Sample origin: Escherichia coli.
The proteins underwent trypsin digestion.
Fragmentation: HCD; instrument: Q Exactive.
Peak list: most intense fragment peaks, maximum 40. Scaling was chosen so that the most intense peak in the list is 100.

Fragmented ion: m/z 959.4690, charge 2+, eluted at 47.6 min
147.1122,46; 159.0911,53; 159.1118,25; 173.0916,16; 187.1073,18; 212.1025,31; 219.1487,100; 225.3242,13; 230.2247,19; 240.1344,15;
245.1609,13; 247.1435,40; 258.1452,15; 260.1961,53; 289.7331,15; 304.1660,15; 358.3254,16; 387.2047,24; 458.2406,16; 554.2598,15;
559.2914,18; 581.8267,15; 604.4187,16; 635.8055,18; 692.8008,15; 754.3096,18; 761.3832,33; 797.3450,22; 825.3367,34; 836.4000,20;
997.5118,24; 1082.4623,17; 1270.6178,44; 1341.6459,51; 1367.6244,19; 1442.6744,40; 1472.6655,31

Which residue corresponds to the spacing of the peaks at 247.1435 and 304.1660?
The gap comes to 57.0225. The residue that fits is glycine (G), residue mass 57.0215.

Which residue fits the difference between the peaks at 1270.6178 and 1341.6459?
The observed gap, 71.0281, agrees with the residue mass of alanine (A), 71.0371.

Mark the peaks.
y1 at 147.1122, y2 at 260.1961, y6 at 761.3832, y8 at 997.5118, y11 at 1270.6178, y11^2+ at 635.8055, y12 at 1341.6459, y13 at 1442.6744, y16^2+ at 836.4000, b2 at 247.1435, b3 at 304.1660, b15 at 1472.6655, b4-H2O at 387.2047, b5-H2O at 458.2406, b6-H2O at 559.2914, a2 at 219.1487, TA internal at 173.0916, VGT-H2O internal at 240.1344, VGT internal at 258.1452, imm W at 159.0911

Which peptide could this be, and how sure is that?
FVGTATAGTDHVDEAWLK
Confidence in the match: 99%

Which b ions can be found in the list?
b2, b3 and b15.